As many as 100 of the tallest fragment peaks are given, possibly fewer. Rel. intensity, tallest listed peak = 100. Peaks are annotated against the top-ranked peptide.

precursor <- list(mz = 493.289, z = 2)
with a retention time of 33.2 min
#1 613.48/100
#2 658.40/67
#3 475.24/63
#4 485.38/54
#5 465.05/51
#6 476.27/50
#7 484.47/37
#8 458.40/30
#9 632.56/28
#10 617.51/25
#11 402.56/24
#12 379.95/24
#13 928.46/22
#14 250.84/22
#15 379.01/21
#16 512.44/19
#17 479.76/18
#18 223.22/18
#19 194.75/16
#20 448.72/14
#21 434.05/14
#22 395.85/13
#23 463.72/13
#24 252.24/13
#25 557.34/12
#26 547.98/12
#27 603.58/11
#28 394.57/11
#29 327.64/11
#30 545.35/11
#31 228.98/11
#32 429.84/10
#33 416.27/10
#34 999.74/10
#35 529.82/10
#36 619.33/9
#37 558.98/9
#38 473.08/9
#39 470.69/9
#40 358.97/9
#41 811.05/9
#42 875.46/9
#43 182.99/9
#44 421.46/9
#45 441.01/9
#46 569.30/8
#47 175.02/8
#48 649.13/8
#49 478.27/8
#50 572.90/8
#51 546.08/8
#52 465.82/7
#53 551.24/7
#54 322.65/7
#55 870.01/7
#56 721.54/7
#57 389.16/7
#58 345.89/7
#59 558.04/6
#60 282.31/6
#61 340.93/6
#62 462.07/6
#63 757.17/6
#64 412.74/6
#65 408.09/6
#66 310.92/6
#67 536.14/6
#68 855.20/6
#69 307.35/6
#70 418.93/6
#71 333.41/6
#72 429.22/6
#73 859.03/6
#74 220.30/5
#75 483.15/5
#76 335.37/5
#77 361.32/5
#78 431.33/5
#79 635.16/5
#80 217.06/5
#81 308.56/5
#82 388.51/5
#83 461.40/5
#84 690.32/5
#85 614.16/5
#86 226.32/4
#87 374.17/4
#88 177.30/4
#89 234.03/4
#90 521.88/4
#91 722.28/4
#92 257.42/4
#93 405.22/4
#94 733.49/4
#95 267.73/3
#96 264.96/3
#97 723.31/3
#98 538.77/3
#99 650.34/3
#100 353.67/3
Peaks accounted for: 175.02 = y1+, 545.35 = y4+, 658.40 = y5+, 228.98 = b2+, 569.30 = b5+, 551.24 = b5-H2O+, 484.47 = precursor-H2O++
Sequence: DLVLQELR
Confidence: very likely
Alternative assignments: n/a
PTMs: none
Formula: C43H76N12O14
Calculated mass: 984.5604 Da
Intensity explained: 12%
Cleavages seen: 5 of 7
Neutral mass: 984.563 Da

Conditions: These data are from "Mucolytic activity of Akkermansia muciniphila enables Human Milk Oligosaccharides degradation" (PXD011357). The origin of the sample is Akkermansia muciniphila ATCC BAA-835. The study asks whether Akkermansia muciniphila can grow on human milk and degrade human milk oligosaccharides using its mucin-degrading enzymes. Label-free proteomics compared cells grown in basal medium with purified mucin (15 h) against cells grown with 10% human milk (48 h), with 4 biological replicates each and each gel lane cut into three slices. Sample conditions: strain: Muc T (ATCC BAA-835); material: cells; genotype: wild type; medium: basal medium with 0.5% purified mucin; time: 15 h. Enzyme: trypsin. Tandem mass spectra were obtained on LTQ Orbitrap by means of CID fragmentation. Fragment m/z values are accurate only to about 0.5.